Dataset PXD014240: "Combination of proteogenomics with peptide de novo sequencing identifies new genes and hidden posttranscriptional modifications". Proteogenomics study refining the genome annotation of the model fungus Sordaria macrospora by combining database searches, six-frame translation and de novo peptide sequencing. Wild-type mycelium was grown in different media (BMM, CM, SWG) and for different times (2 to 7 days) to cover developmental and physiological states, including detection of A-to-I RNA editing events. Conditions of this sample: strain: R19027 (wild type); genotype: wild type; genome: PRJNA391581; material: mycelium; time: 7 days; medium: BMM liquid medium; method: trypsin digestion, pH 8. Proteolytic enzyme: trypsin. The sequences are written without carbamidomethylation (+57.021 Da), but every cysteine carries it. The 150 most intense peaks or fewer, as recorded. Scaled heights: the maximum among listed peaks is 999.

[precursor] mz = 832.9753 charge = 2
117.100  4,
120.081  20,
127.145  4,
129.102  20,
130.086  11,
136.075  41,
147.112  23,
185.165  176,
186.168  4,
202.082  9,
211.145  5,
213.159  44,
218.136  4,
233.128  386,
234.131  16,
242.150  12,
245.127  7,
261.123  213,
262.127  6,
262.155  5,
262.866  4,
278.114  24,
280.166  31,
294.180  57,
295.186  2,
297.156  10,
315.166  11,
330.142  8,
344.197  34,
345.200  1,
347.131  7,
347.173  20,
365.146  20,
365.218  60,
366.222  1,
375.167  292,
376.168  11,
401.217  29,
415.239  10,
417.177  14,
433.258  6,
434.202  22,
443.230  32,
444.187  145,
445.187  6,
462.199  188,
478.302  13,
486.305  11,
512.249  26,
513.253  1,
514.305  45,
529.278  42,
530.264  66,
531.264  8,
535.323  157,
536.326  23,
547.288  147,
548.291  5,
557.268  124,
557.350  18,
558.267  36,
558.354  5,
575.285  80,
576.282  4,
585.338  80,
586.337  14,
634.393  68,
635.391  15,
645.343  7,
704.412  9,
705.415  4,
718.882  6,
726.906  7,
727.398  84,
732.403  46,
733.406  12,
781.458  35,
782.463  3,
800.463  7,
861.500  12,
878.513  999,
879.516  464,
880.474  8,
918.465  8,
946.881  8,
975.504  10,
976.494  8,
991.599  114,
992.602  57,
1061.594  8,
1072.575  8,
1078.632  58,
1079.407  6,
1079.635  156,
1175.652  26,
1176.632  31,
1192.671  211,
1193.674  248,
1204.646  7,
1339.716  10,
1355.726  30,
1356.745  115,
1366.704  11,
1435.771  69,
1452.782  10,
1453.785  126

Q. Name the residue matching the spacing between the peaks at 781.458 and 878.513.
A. A gap of 97.055 fits proline (P), residue mass 97.053.

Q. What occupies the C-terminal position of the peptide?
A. The residue is lysine (K).

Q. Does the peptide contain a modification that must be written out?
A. None.

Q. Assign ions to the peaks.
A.
147.11 → y1 +K
294.18 → y2 +F
365.22 → y3 +A
478.30 → y4 +L
535.32 → y5 +G
634.39 → y6 +V
781.46 → y7 +F
878.51 → y8 +P
991.60 → y9 +L
1078.63 → y10 +S
1192.67 → y11 +N
1355.73 → y12 +Y
1452.78 → y13 +P
726.91 → y13²⁺
213.16 → b2 +LV
129.10 → y1-H2O
130.09 → y1-NH3
1061.59 → y10-NH3
1175.65 → y11-NH3
1435.77 → y13-NH3
185.17 → a2
202.08 → int(NS)
211.15 → int(LP)
233.13 → int(PY-CO)
242.15 → int(GLA)
245.13 → int(PF)
261.12 → int(PY)
278.11 → int(YN)
297.16 → int(NSL-H2O)
315.17 → int(NSL)
344.20 → int(PFV)
365.15 → int(YNS)
375.17 → int(PYN)
401.22 → int(PFVG)
462.20 → int(PYNS)
514.31 → int(PFVGL)
575.29 → int(PYNSL)
585.34 → int(PFVGLA)
120.08 → F immonium
136.08 → Y immonium
186.17 → a2 isotope
234.13 → int(PY-CO) isotope
262.13 → int(PY) isotope
295.19 → y2 isotope
345.20 → int(PFV) isotope
366.22 → y3 isotope
376.17 → int(PYN) isotope
536.33 → y5 isotope
586.34 → int(PFVGLA) isotope
635.39 → y6 isotope
782.46 → y7 isotope
879.52 → y8 isotope
992.60 → y9 isotope
1193.67 → y11 isotope

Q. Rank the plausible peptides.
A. LVPYNSLPFVGLAFK 0.99

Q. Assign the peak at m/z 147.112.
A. The peak at m/z 147.112 is assigned to y1, which represents the last residue (K), charge 1+.

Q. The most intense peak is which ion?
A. The m/z 878.513 peak is y8, meaning the last 8 residues (PFVGLAFK), charge 1+.

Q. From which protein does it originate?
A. Elongation factor G, mitochondrial (MEF1, A0A8S9A0X7), residues 401 to 415.